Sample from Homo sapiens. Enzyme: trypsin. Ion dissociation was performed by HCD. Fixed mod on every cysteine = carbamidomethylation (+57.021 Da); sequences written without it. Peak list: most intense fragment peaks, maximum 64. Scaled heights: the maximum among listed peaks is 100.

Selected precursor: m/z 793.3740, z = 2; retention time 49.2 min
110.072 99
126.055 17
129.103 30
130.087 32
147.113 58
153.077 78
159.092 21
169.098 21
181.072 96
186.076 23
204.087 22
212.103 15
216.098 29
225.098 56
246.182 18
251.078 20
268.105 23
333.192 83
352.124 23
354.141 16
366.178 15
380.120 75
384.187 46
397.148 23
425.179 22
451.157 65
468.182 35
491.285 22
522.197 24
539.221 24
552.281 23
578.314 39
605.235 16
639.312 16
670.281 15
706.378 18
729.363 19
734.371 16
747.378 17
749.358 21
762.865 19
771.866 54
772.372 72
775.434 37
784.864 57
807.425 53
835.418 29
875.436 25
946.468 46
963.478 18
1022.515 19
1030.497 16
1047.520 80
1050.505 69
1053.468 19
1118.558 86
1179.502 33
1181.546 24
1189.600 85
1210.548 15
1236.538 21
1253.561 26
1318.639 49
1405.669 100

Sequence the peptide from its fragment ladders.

Precursor m/z 793.3740, charge 2+, neutral mass 1584.733 Da.

y-ion series, C-terminus onward, starting at 19.018 (water plus a proton):
y1 147.113: +128.095 = K
y2 333.192: +186.079 = W
y 747.378: +414.186 = an unread stretch
y 875.436: +128.058 = Q
y 946.468: +71.032 = A
y 1047.520: +101.052 = T
y 1118.558: +71.038 = A
y 1189.600: +71.042 = A
y 1318.639: +129.039 = E
y 1405.669: +87.030 = S
The gap from the last y ion to the whole peptide (MH+) is 180.07, which corresponds to H with the terminal +43.01

b series, read from the N-terminus, starting from a proton (1.007):
b1 181.072: +180.065 = H with the terminal +43.01
b2 268.105: +87.033 = S
b3 397.148: +129.043 = E
b4 468.182: +71.034 = A
b5 539.221: +71.039 = A
b 1253.561: +714.340 = an unread stretch
Step from the final b ion to the whole peptide (MH+ - H2O): 314.17 = a gap (could be K + W, in either order)

These steps get as far as [Carbamyl]-HSEAATAQ{414.186}WK, leaving the gaps open.

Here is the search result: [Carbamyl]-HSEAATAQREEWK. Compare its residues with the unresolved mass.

414.186 Da is REE, whose residues add up to 414.186.
Peptide mass: 1584.728 Da (calculated).

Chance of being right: 99%
Fragment annotation:
- imm. H, 110.072
- y(1)-H2O, 129.103
- y(1)-NH3, 130.087
- y(1), 147.113
- a(1), 153.077
- imm. W, 159.092
- b(1), 181.072
- b(2), 268.105
- y(2), 333.192
- b(3), 397.148
- b(4), 468.182
- b(5), 539.221
- y(5)-H2O, 729.363
- y(5), 747.378
- prec-NH3++, 784.864
- y(6), 875.436
- y(7), 946.468
- y(8)-NH3, 1030.497
- y(8), 1047.520
- y(9), 1118.558
- y(10), 1189.600
- b(11), 1253.561
- y(11), 1318.639
- y(12), 1405.669